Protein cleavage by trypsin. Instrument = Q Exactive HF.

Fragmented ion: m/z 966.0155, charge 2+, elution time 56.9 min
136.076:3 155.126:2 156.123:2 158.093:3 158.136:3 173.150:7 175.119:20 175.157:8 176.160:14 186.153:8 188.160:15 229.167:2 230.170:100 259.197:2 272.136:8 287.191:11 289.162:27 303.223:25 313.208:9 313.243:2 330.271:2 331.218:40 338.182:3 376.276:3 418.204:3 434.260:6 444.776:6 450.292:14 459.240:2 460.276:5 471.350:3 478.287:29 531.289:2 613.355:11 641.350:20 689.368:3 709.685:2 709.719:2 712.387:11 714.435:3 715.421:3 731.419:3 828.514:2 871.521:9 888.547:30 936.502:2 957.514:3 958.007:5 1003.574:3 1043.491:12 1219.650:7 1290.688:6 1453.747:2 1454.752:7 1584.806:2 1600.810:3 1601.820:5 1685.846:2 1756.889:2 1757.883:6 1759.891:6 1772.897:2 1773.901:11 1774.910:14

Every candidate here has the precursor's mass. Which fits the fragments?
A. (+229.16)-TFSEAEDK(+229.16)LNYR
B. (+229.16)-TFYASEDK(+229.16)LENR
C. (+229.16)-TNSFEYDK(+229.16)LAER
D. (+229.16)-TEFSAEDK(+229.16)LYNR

It is B, (+229.16)-TFYASEDK(+229.16)LENR.

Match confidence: 0.99
Peak assignments:
* 230.170 = tag ion
* 331.218 = b1
* 888.547 = y5
* 478.287 = b2
* 289.162 = y2
* 303.223 = a1
* 641.350 = b3
* 175.119 = y1
* 450.292 = a2
* 1043.491 = b7
* 712.387 = b4
* 613.355 = a3
* 871.521 = y5-NH3
* 272.136 = y2-NH3
* 1219.650 = y8
* 1290.688 = y9
* 460.276 = b2-H2O
* 715.421 = EDK(+229.16)L internal
* 158.093 = y1-NH3
* 1003.574 = y6
* 136.076 = imm Y
* 689.368 = SEDK(+229.16) internal
* 714.435 = K(+229.16)LEN internal
* 471.350 = K(+229.16)L internal
* 418.204 = y3
* 1600.810 = y11
* 1453.747 = y10
* 531.289 = y4